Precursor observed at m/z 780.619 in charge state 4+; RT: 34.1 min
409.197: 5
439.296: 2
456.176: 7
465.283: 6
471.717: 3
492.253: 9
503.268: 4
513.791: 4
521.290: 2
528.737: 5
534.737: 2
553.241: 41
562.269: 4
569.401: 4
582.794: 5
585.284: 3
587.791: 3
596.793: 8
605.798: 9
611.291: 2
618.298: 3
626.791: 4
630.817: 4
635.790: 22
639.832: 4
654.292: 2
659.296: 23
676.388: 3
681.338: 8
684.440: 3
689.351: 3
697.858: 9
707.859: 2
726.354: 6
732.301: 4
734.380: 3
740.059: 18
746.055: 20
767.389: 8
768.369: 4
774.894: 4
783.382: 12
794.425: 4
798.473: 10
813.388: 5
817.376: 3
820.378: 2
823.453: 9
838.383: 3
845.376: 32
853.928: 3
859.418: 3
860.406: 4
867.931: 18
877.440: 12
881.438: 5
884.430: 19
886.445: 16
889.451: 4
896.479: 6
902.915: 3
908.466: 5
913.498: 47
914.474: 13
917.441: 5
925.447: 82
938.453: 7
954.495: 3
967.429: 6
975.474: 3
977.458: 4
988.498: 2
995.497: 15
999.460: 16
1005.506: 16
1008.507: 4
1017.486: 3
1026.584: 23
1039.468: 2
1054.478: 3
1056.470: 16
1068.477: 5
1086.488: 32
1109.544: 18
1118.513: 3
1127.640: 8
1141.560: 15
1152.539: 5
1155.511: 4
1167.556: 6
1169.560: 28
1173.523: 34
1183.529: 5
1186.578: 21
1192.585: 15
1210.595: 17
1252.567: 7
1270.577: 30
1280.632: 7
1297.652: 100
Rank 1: LGC[Carbamidomethyl]RGDWPNIKPPGWDPSSDTGPHPQFT
Certainty: near certain
Chemical formula: C139H199N39O42S
Calculated mass: 3118.4356 Da
Explained intensity: 56%
Measured neutral mass: 3118.447 Da
Residues the ladder does not order: L1-D6, P13-G14, P23-H24, P25-T28
Peaks accounted for: b8++ = 471.72, y4 = 492.25, b9++ = 528.74, y10-H2O++ = 534.74, internal PPGWD = 553.24, b10++ = 585.28, y5-H2O = 611.29, y12-H2O++ = 626.79, y12++ = 635.79, b6 = 659.30, b12-NH3++ = 689.35, b12++ = 697.86, y6 = 726.35, b14++ = 774.89, y7 = 783.38, a7 = 817.38, b7 = 845.38, b15-NH3++ = 859.42, b15++ = 867.93, y8 = 884.43, y17-H2O++ = 902.92, b16++ = 925.45, y9 = 999.46, b18++ = 1017.49, b9 = 1056.47, y10-H2O = 1068.48, y10 = 1086.49, b20++ = 1118.51, a10 = 1141.56, b10-NH3 = 1152.54, y11-H2O = 1155.51, b10 = 1169.56, y11 = 1173.52, y12-H2O = 1252.57, y12 = 1270.58, b11-NH3 = 1280.63, b11 = 1297.65

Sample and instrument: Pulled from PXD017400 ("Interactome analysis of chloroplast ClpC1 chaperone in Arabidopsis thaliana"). The material is from Arabidopsis thaliana. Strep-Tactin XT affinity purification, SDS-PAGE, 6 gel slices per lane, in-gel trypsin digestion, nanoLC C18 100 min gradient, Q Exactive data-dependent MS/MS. Recorded for this sample: material: rosette leaf, StrepTactin affinity eluate. Digestion protease: trypsin. Analysis was carried out on Q Exactive.